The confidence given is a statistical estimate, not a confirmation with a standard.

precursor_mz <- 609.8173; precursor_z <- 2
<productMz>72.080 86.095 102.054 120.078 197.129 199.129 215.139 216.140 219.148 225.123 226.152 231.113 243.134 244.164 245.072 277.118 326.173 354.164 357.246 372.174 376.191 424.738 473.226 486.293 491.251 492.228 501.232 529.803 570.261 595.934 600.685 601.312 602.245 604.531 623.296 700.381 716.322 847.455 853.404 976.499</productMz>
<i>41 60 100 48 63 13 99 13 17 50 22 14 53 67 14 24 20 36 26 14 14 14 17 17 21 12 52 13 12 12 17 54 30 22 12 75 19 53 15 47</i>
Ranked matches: {"EIEFVDELPK": "99%"}
Modifications: none
Molecular formula: C56H87N11O19
Calculated monoisotopic mass: 1217.6180 Da
Bonds covered: 7 of 9
Precursor neutral mass: 1217.620 Da
Annotation:
m/z 72.080: imm. V
m/z 86.095: imm. L/I
m/z 102.054: a(1)
m/z 120.078: imm. F
m/z 215.139: a(2)
m/z 216.140: a(2) iso1
m/z 225.123: b(2)-H2O
m/z 226.152: y(2)-H2O
m/z 243.134: b(2)
m/z 244.164: y(2)
m/z 277.118: int(EF)
m/z 354.164: b(3)-H2O
m/z 357.246: y(3)
m/z 372.174: b(3)
m/z 486.293: y(4)
m/z 501.232: b(4)-H2O
m/z 601.312: y(5)
m/z 700.381: y(6)
m/z 847.455: y(7)
m/z 976.499: y(8)

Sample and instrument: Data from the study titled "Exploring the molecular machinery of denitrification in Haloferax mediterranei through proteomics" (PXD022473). Organism: Haloferax mediterranei ATCC 33500. Sample details: strain: R-4 (ATCC 33500); material: membrane fraction (detergent micelles); genotype: wild type; treatment: anaerobic with 50 mM nitrate (denitrifying); time: 6 days anaerobic incubation; medium: 20% salt water with 0.5% yeast extract; extract: Triton X-100 solubilised membrane proteins; method: reversed-phase peptide LC, positive ESI QTOF, Auto MS/MS. Cleaved with trypsin. Fragmentation | CID.